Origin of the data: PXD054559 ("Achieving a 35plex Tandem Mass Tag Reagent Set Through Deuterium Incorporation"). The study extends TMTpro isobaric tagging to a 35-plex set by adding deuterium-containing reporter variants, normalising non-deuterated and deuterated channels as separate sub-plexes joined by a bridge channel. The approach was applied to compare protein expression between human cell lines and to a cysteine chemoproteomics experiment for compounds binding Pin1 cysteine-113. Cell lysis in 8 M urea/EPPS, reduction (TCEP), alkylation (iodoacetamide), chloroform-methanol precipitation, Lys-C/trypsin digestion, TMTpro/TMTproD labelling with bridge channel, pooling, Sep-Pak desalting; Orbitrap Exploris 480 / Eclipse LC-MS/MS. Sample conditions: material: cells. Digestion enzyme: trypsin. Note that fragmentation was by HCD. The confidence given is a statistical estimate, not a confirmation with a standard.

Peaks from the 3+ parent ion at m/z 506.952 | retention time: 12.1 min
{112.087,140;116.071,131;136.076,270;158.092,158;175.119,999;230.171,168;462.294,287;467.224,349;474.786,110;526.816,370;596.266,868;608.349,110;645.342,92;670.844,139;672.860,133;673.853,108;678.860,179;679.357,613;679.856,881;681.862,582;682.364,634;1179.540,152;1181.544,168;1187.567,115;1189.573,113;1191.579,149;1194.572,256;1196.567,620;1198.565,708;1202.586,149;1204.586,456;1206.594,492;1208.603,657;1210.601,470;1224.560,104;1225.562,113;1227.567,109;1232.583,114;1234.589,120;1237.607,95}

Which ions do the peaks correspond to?
  175.119 y(1)
  467.224 y(3)
  596.266 y(4)
  462.294 b(3)²⁺
  526.816 b(4)²⁺
  608.349 b(5)²⁺
  158.092 y(1)-NH3
  112.087 imm(R-NH3)
  136.076 imm(Y)

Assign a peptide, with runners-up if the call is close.
  [+304.2071]-AK[+304.2071]DEYER, 0.95